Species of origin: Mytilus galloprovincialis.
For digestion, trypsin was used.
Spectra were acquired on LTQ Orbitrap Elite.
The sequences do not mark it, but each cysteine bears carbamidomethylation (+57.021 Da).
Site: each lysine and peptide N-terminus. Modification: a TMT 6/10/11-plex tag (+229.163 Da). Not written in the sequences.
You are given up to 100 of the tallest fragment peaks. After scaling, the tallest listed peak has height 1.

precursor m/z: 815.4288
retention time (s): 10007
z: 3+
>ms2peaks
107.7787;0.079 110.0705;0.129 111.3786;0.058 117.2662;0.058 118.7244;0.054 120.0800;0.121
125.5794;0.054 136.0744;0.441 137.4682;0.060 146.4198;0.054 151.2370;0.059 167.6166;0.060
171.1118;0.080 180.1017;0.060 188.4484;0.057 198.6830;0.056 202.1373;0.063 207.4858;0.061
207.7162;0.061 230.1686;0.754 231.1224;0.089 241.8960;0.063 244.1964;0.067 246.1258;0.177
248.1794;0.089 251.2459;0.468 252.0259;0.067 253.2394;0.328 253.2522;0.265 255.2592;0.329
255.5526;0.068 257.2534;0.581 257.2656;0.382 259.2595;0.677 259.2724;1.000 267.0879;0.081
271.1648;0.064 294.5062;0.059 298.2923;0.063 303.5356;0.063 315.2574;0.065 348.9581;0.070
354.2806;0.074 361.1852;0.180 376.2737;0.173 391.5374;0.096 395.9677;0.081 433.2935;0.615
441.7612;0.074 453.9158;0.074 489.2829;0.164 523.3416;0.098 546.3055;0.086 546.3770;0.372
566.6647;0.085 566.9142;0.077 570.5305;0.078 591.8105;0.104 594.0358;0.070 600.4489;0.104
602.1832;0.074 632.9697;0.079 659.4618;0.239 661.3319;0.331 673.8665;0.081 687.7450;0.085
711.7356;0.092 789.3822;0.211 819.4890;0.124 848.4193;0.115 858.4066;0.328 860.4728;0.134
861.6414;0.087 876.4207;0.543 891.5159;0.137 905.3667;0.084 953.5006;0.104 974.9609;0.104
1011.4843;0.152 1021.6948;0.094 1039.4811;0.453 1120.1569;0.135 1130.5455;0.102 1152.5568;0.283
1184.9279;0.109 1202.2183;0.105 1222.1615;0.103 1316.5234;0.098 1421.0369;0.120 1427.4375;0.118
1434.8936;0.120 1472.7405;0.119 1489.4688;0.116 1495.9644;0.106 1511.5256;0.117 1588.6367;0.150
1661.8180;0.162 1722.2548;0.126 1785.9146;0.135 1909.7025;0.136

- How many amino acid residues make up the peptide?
  Number of residues: 19.

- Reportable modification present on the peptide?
  No modification to report.

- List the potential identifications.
  TSAGDQSYLGPTFACILGK (99%)

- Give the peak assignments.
  120.0800 → imm(F)
136.0744 → imm(Y)
230.1686 → cleaved tag
376.2737 → y1
433.2935 → y2
489.2829 → b3
546.3055 → b4
546.3770 → y3
659.4618 → y4
661.3319 → b5
789.3822 → b6
819.4890 → y5
848.4193 → a7
858.4066 → b7-H2O
876.4207 → b7
1011.4843 → a8
1039.4811 → b8
1152.5568 → b9

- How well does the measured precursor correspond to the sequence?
  theoretical_mz=815.4347; error=-7.2 ppm.

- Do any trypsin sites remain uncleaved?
  None were missed.

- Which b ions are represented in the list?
  b3, b4, b5, b6, b7, b8 and b9.